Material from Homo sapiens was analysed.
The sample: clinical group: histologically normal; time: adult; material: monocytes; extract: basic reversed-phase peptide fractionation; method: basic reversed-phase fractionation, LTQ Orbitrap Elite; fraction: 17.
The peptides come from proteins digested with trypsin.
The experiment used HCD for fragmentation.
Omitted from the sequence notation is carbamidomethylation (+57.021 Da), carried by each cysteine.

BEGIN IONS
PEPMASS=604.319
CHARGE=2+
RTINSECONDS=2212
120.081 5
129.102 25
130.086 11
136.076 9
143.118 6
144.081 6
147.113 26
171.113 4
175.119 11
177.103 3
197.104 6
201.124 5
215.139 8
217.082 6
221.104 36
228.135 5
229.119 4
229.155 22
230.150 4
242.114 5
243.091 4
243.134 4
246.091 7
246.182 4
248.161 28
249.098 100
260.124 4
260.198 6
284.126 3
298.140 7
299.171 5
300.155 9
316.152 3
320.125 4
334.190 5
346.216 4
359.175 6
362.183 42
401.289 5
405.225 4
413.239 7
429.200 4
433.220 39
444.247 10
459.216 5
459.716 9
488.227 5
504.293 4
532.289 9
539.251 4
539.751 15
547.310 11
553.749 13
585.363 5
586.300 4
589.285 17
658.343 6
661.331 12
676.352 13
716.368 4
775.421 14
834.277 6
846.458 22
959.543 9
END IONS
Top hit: (-17.03)-QHLAVELADTK
Confidence: 99%
Competing matches: none in contention
Modifications: cyclisation to pyroglutamate on the N-terminus | Chemical formula: C53H86N14O18 | Bonds covered: 7 of 10 | Residues the ladder does not order: Q1-H2, L7-D9
What each peak is: 147.113 y1, 248.161 y2, 547.310 y5, 676.352 y6, 775.421 y7, 846.458 y8, 959.543 y9, 249.098 b2, 362.183 b3, 433.220 b4, 532.289 b5, 661.331 b6, 129.102 y1-H2O, 130.086 y1-NH3, 230.150 y2-H2O, 658.343 y6-H2O, 221.104 a2, 334.190 a3, 405.225 a4, 504.293 a5, 143.118 internal AV-CO, 171.113 internal AV, 201.124 internal VE-CO, 215.139 internal EL-CO, 217.082 internal DT, 229.119 internal VE, 243.134 internal EL, 300.155 internal AVE, 413.239 internal LAVE, 429.200 internal ELAD